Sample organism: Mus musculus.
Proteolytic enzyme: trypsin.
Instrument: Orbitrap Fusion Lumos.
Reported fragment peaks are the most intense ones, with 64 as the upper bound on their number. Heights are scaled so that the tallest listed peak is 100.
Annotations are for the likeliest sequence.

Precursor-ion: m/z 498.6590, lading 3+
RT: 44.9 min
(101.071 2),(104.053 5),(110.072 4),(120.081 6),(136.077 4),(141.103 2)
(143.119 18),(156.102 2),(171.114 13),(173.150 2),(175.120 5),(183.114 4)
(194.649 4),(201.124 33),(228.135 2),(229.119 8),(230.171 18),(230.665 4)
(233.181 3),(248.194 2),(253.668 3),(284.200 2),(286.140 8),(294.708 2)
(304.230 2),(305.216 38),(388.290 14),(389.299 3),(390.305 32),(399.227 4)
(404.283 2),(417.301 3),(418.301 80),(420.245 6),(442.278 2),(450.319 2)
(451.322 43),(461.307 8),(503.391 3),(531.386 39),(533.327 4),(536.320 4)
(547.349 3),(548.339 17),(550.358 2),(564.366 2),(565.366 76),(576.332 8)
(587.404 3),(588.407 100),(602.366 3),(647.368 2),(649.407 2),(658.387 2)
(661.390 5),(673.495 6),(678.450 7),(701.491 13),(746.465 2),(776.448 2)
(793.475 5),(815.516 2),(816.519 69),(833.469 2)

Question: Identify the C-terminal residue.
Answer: K, lysine.

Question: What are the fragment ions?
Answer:
143.119: internal IG-CO
171.114: internal IG
201.124: internal ID-CO
228.135: internal IN
229.119: internal ID
284.200: internal IGI
286.140: internal GID
305.216: tag ion
390.305: a1
399.227: internal IGID
418.301: b1
451.322: y1
503.391: a2
531.386: b2
548.339: y2-NH3
565.366: y2
588.407: b3
673.495: a4
678.450: y3
701.491: b4
776.448: y4-NH3
793.475: y4
816.519: b5

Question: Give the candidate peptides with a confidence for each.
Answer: (+304.21)-IIGIDINK(+304.21), 99%

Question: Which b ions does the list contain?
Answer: b1, b2, b3, b4 and b5.

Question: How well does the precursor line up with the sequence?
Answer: The deviation from the calculated m/z of 498.6564 is +5.2 ppm.

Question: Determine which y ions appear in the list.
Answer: y1, y2, y3 and y4.